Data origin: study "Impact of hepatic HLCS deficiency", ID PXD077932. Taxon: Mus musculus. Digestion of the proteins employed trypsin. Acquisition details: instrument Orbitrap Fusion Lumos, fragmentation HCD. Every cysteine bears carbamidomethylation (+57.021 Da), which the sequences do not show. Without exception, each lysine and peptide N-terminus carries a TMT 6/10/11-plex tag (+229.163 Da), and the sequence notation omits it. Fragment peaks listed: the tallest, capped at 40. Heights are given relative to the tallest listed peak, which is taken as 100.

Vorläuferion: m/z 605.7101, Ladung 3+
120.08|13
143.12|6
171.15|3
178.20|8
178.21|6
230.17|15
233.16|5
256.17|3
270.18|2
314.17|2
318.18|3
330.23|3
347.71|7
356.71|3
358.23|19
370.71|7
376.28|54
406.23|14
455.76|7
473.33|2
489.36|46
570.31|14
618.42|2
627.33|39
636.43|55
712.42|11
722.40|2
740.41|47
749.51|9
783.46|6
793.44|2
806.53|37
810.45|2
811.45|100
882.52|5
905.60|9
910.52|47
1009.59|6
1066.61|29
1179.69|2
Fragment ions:
376.28 → y1
489.36 → y2
636.43 → y3
749.51 → y4
806.53 → y5
905.60 → y6
358.23 → b1
570.31 → b3
627.33 → b4
740.41 → b5
811.45 → b6
910.52 → b7
1009.59 → b8
1066.61 → b9
1179.69 → b10
618.42 → y3-H2O
722.40 → b5-H2O
793.44 → b6-H2O
330.23 → a1
712.42 → a5
783.46 → a6
882.52 → a7
256.17 → int. VVG
270.18 → int. AVV
318.18 → int. GIF
120.08 → F immonium
230.17 → intact tag
Best hit: QPDGIAVVGIFLK
Estimated confidence: 99%
Elemental formula: C80[13C]8H145N17[15N]2O21
Calculated mass: 1814.1072 Da
Precursor error: +0.7 ppm
Matched intensity: 89%
Species: Mus musculus
Observed mass: 1814.108 Da
Order taken from the database: P2-D3